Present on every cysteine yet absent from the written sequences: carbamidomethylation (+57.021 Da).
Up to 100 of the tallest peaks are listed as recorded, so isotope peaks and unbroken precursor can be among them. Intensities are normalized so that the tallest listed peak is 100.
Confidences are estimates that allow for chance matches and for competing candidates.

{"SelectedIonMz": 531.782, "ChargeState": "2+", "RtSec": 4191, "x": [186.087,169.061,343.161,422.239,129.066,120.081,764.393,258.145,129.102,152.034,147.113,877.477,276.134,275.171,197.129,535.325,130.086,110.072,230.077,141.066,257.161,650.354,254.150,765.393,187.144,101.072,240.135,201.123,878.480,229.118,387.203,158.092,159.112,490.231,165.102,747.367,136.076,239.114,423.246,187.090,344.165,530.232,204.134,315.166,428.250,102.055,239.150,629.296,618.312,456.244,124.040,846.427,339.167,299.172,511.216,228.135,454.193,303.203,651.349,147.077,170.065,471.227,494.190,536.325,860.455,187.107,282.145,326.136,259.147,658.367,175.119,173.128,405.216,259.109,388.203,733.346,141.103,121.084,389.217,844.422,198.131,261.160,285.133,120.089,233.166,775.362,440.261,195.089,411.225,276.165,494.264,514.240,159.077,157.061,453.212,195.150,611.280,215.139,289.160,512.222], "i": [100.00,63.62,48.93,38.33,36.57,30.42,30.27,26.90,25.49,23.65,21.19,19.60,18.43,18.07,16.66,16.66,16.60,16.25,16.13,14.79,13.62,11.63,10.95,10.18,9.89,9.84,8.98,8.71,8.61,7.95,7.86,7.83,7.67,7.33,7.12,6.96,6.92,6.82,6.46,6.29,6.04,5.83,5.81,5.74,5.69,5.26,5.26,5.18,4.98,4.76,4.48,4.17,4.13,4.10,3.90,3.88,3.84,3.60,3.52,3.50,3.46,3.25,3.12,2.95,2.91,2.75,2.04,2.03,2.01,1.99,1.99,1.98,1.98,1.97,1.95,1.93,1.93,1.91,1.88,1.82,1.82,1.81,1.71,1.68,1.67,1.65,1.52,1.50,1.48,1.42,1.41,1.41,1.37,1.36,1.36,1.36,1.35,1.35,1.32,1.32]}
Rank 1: GQINDIFQK (0.99)
Calculated monoisotopic mass: 1061.5506 Da
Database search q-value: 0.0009
Neutral mass: 1061.549 Da
Stretches of unproven order: G1-Q2
Peaks accounted for:
immonium Q	101.072
immonium F	120.081
immonium F iso1	121.084
y1-H2O	129.102
y1-NH3	130.086
y1	147.113
a2	158.092
b2-NH3	169.061
b2-NH3 iso1	170.065
b2	186.087
b2 iso1	187.090
internal-DI-CO	201.123
internal-IN	228.135
internal-DI	229.118
internal-ND	230.077
internal-IF-CO	233.166
y2-H2O	257.161
y2-NH3	258.145
y2-NH3 iso1	259.147
internal-IF	261.160
y2	275.171
internal-FQ	276.134
b3-NH3	282.145
b3	299.172
internal-IND	343.161
internal-IND iso1	344.165
internal-IFQ	389.217
y3-NH3	405.216
y3	422.239
y3 iso1	423.246
internal-INDI	456.244
internal-NDIF	490.231
y8-H2O 2+	494.264
b5-NH3	511.216
b5-NH3 iso1	512.222
y4	535.325
y4 iso1	536.325
y5	650.354
y6-NH3	747.367
y6	764.393
y6 iso1	765.393
y7-NH3	860.455
y7	877.477
y7 iso1	878.480
Further peaks fit a co-eluting peptide: HTFSGVASVESSSGEAFHVGK (4+), giving y2 204.134, b2 239.114, y3 303.203, y4 440.261, b5 530.232, y6 658.367

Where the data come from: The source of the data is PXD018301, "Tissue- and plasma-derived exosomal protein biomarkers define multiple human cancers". Organisms in this study: Homo sapiens and Mus musculus. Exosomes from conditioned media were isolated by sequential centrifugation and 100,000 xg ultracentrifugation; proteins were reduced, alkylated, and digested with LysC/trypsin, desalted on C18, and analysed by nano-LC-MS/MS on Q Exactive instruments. Experimental condition: material: exosomes from cell culture supernatant; extract: sequential ultracentrifugation, tryptic digest. Enzyme: trypsin. Note that fragmentation was by HCD.